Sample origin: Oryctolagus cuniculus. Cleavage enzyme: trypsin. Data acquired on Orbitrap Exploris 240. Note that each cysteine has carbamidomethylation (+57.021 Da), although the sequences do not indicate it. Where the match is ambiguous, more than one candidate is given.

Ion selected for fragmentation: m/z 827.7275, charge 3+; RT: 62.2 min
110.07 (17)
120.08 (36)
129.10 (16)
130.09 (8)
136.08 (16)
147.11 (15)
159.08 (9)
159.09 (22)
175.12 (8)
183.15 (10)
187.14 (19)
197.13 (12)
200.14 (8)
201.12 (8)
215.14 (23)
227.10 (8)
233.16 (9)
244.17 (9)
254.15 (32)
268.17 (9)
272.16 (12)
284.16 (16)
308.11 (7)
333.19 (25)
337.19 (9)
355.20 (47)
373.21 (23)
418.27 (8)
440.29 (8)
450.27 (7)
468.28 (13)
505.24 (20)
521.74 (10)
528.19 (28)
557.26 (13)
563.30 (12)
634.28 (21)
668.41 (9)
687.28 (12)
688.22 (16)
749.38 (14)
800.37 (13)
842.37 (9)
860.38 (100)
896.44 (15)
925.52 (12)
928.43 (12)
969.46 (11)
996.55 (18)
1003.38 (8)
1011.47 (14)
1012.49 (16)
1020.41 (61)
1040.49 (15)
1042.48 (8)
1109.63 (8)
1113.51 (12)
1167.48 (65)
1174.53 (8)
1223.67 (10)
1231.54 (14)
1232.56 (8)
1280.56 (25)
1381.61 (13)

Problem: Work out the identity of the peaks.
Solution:
- immonium F, 120.08
- immonium W, 159.09
- immonium Y, 136.08
- b10, 1040.49
- y6, 896.44
- y9, 1231.54
- y5, 749.38
- y7, 1011.47
- y4, 563.30
- b9, 969.46
- b2, 159.08
- y8, 1174.53
- y1, 175.12

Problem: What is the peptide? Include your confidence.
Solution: GTWQRPGGEAPLGYDFWYQPR [99%]
Further peaks fit a co-eluting peptide: ASLTLFCPEEGDWK [z=2] - y1 147.11, b3 272.16, y2 333.19, b4 373.21, y4 505.24, y5 634.28, y7 860.38, y8 1020.41, y9 1167.48, y10 1280.56, y11 1381.61